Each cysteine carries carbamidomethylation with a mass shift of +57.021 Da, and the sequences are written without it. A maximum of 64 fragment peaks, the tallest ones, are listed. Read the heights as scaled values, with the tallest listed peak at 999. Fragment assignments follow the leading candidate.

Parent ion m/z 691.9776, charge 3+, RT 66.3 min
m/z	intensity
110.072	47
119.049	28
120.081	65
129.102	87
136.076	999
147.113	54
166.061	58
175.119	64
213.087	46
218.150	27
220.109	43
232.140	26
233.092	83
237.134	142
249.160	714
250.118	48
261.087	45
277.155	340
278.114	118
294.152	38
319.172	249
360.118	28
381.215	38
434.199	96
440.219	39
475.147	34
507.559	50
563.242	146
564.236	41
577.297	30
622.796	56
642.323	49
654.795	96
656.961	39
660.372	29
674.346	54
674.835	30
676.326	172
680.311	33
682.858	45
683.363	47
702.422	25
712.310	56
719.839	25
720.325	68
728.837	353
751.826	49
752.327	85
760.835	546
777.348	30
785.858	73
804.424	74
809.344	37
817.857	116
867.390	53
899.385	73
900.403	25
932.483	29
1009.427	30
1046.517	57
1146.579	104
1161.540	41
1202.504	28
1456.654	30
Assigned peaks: 175.119 = y1; 232.140 = y2; 319.172 = y3; 434.199 = y4; 563.242 = y5; 676.326 = y6; 804.424 = y7; 932.483 = y8; 1046.517 = y9; 1161.540 = y10; 654.795 = y11^2; 712.310 = y12^2; 760.835 = y13^2; 817.857 = y14^2; 899.385 = y15^2; 277.155 = b2; 440.219 = b3; 622.796 = y11-CH4SO^2; 680.311 = y12-CH4SO^2; 728.837 = y13-CH4SO^2; 751.826 = y13-H2O^2; 752.327 = y13-NH3^2; 785.858 = y14-CH4SO^2; 809.344 = y14-NH3^2; 867.390 = y15-CH4SO^2; 249.160 = a2; 213.087 = internal PD; 250.118 = internal YN-CO; 278.114 = internal YN; 475.147 = internal PDM[Oxidation]D; 136.076 = imm(Y)
Candidate: YLYNPDM[Oxidation]DNQKLEDSGR [confident, 99%]
PTMs: oxidation on M7
Chemical formula: C87H132N24O33S
Cleavages seen: 15 of 16
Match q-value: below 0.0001
Protein match: Ecto-ADP-ribosyltransferase 3 (Art3, Q8R2G4)
Location: 277-293
Species: Mus musculus

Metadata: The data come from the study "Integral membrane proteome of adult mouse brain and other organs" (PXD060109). Organism(s): Mus musculus. Experimental condition: genotype: wild type; material: heart; extract: integral membrane fraction (carbonate-extracted); time: adult. For digestion, trypsin was used.